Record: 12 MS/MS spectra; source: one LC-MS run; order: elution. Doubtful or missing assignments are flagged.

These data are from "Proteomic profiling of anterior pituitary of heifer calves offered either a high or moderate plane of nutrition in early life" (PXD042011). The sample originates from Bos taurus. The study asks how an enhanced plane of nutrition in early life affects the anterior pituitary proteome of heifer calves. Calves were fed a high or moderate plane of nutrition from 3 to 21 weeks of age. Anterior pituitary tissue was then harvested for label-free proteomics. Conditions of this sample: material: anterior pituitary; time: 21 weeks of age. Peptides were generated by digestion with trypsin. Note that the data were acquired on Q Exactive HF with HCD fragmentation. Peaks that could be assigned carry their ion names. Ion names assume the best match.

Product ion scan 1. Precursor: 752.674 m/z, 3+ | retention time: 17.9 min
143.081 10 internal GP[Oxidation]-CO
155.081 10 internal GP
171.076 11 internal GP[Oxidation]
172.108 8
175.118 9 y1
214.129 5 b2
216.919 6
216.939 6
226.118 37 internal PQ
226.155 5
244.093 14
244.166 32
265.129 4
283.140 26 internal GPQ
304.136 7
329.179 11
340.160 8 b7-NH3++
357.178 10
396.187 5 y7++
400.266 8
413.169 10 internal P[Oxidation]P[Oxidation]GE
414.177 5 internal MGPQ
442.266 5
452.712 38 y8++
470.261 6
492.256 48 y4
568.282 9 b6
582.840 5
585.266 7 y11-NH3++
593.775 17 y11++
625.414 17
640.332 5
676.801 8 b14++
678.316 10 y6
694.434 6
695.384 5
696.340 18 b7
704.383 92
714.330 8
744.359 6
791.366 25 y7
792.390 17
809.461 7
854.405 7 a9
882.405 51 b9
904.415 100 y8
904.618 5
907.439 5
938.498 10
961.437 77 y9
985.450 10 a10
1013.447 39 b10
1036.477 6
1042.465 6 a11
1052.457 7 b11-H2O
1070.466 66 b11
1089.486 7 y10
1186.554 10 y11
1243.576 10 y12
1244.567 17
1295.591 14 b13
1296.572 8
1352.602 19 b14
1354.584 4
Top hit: RGP[Oxidation]P[Oxidation]GAQGEMGPQGP[Oxidation]P[Oxidation]GEP[Oxidation]GFR
Confidence in the match: 0.70

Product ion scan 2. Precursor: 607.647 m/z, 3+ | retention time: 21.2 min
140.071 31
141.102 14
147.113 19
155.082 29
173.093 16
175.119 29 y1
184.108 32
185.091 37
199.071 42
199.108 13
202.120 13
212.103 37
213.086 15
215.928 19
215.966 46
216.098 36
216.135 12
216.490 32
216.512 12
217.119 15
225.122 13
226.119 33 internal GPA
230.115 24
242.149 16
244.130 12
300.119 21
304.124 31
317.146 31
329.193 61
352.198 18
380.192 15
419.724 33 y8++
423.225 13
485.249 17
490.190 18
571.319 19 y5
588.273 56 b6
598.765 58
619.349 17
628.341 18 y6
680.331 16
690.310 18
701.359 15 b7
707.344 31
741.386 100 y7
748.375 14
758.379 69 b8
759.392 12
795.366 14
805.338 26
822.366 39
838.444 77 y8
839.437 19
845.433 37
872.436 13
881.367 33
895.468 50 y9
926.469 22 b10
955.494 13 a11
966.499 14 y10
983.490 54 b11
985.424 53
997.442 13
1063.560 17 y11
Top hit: RGSTGEIGPAGPP[Oxidation]GP[Oxidation]P[Oxidation]GLR
Confidence in the match: 0.75

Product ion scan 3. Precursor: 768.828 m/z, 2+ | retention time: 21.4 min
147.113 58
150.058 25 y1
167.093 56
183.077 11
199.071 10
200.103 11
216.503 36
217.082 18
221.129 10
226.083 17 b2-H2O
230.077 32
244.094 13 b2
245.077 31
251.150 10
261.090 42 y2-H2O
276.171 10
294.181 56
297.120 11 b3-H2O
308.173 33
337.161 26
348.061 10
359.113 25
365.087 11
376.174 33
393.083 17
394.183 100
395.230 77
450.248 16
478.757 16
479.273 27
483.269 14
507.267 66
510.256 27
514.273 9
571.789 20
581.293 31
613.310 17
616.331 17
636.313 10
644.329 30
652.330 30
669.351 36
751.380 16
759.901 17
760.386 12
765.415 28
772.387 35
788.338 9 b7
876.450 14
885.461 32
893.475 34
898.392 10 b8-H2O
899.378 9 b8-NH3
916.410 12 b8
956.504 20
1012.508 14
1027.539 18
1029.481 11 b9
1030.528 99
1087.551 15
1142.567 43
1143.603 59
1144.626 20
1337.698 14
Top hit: ENADKTEQINDEM
Confidence in the match: 0.90
Modified residues: none | Elemental formula: C60H97N17O28S | Bond coverage: 5 of 12 | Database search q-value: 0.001

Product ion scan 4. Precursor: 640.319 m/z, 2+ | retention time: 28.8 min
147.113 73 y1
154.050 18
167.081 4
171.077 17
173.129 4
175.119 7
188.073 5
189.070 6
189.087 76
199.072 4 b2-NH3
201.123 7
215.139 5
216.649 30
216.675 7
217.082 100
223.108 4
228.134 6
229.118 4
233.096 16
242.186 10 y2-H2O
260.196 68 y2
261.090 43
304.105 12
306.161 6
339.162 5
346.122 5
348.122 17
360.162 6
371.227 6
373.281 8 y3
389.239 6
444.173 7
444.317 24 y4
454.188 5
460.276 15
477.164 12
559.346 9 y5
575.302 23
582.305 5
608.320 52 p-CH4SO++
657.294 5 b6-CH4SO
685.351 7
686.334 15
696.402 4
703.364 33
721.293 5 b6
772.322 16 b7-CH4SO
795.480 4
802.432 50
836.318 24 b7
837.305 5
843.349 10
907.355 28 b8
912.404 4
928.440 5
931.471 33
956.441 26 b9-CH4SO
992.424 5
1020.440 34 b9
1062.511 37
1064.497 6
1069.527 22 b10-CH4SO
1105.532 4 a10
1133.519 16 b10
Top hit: TNM[Oxidation]RSDDALLK
Confidence in the match: 0.99
Modified residues: oxidation on M3 | Elemental formula: C51H90N16O20S | Bond coverage: 5 of 10 | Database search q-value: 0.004

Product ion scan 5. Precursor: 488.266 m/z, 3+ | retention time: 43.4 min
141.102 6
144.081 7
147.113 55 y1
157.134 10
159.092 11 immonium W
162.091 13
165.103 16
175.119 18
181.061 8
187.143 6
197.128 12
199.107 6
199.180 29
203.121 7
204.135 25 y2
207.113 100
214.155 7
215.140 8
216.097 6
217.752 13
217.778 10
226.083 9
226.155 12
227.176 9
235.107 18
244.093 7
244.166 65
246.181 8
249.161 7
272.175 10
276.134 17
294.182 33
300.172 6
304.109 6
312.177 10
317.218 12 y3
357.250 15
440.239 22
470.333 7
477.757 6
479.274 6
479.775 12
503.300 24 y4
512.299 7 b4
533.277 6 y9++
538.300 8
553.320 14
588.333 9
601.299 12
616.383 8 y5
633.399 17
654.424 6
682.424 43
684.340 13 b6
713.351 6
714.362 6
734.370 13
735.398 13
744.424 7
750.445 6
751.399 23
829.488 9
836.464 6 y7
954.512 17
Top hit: LRQNN[Deamidated]GYIWIGK
Confidence in the match: 0.95
Modified residues: deamidation on N5 | Elemental formula: C67H103N19O18 | Bond coverage: 9 of 11 | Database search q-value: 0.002

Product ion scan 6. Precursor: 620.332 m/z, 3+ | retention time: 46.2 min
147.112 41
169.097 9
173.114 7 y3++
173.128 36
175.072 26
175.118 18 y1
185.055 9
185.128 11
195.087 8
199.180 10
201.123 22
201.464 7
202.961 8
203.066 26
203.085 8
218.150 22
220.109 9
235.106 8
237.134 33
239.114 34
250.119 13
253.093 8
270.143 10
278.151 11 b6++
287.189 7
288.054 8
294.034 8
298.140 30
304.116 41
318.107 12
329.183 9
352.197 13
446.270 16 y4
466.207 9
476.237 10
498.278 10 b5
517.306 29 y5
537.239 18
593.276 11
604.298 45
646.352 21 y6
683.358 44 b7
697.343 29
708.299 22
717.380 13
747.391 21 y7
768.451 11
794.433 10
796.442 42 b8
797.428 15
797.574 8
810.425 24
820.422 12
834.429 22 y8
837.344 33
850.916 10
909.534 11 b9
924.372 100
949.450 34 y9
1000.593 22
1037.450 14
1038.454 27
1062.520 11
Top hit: ARAQAGQLLDSTEATLGR with an M+1 precursor
Confidence in the match: 0.99
Modified residues: none | Elemental formula: C76H132N26O28 | Bond coverage: 12 of 17 | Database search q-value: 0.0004

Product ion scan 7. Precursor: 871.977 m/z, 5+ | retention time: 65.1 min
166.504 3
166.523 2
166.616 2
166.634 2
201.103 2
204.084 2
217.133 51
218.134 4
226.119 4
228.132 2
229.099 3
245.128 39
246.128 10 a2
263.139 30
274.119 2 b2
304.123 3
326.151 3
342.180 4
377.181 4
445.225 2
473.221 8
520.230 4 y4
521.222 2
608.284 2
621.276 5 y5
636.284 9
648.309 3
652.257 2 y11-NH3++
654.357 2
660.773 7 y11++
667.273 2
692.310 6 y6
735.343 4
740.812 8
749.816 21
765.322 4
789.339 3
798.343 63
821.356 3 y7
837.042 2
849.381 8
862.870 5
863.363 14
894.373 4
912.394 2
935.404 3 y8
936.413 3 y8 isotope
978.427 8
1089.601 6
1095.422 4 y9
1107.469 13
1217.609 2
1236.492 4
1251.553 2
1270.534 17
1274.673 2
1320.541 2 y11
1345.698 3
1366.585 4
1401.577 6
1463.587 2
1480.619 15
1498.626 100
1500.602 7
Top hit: C[Carbamidomethyl]LPGHWGLSHDLLGC[Carbamidomethyl]RPC[Carbamidomethyl]DC[Carbamidomethyl]DIGGALDPQC[Carbamidomethyl]NEATGQC[Carbamidomethyl]R with an M+3 precursor
Confidence in the match: 0.60

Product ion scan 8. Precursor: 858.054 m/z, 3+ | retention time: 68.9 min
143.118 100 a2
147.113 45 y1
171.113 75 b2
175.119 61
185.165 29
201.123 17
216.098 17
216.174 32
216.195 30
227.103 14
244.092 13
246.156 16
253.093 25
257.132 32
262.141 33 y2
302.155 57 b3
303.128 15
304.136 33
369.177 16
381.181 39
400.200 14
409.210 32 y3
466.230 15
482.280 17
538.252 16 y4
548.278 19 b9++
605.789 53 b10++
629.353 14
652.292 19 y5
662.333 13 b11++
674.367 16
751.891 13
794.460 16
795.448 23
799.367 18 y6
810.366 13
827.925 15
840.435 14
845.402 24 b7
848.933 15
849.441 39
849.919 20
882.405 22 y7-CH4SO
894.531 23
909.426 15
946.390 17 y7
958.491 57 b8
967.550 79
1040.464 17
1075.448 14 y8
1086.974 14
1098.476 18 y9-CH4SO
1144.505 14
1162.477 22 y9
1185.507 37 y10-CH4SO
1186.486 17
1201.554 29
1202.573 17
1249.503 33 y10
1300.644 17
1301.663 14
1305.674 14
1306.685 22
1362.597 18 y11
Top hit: AVMVSH[Carbamidomethyl]YIHDLSSEM[Oxidation]FNEFDK
Confidence in the match: 0.70

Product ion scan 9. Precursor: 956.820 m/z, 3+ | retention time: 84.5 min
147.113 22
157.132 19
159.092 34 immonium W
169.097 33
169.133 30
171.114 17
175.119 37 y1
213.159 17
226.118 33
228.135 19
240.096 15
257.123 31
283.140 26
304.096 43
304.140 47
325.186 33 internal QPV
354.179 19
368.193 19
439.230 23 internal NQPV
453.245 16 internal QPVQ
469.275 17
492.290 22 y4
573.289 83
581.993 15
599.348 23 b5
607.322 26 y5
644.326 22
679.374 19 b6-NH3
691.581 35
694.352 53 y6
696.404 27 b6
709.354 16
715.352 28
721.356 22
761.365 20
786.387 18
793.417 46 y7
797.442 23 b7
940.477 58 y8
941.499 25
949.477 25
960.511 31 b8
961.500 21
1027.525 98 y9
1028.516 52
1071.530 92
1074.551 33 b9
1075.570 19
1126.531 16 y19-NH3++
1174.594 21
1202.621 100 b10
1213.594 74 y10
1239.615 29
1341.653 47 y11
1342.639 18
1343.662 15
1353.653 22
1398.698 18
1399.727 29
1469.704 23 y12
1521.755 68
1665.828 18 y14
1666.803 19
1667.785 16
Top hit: LIRSEPTYNQPVQQWSFVSDFAVR with an M+1 precursor
Confidence in the match: 0.99
Modified residues: none | Elemental formula: C131H195N35O38 | Bond coverage: 16 of 23 | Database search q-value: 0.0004

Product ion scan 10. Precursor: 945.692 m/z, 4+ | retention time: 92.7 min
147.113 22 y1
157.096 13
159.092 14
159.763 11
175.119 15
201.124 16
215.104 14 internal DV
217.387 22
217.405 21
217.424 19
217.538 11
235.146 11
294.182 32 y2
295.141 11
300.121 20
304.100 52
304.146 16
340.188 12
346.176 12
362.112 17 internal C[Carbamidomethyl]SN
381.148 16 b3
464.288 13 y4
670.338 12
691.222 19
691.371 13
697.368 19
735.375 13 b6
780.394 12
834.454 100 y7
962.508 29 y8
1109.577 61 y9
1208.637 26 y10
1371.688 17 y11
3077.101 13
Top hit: NEHIQIGKFDC[Carbamidomethyl]SSAPDVC[Carbamidomethyl]SNFYVFQPC[Carbamidomethyl]LAVFK with an M+2 precursor
Confidence in the match: 0.75
Other possibilities: NEHIQIGKFDC[Carbamidomethyl]SSAPDVC[Carbamidomethyl]SN[Deamidated]FYVFQPC[Carbamidomethyl]LAVFK with an M+1 precursor (0.15)
Deamidation and a 13C precursor both add about 1 Da.

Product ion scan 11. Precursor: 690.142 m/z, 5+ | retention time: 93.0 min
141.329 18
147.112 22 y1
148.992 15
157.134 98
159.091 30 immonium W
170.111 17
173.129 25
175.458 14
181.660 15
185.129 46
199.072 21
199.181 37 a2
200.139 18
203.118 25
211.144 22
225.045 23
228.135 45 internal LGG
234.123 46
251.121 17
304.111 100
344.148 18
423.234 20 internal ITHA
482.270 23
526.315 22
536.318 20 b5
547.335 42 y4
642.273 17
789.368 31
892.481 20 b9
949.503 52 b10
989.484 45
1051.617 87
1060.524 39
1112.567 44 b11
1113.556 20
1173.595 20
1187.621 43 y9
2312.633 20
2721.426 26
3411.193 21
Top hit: LITHALGGEGYLNFMGNEFGHPEWLDFPRK with an M+1 precursor
Confidence in the match: 0.60

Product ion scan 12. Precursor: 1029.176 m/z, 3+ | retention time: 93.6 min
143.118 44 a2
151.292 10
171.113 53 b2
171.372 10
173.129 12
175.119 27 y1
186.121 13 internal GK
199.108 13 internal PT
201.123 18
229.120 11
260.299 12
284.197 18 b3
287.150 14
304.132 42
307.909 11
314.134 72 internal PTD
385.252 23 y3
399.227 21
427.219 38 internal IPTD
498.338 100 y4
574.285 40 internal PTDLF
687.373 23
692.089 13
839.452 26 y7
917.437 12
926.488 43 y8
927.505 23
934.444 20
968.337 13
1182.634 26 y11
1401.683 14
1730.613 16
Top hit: GIIPTDLFLQDDDDDEVAGKSPEDLPLR with an M+2 precursor
Confidence in the match: 0.90
Modified residues: none | Elemental formula: C134H211N33O50 | Bond coverage: 8 of 27 | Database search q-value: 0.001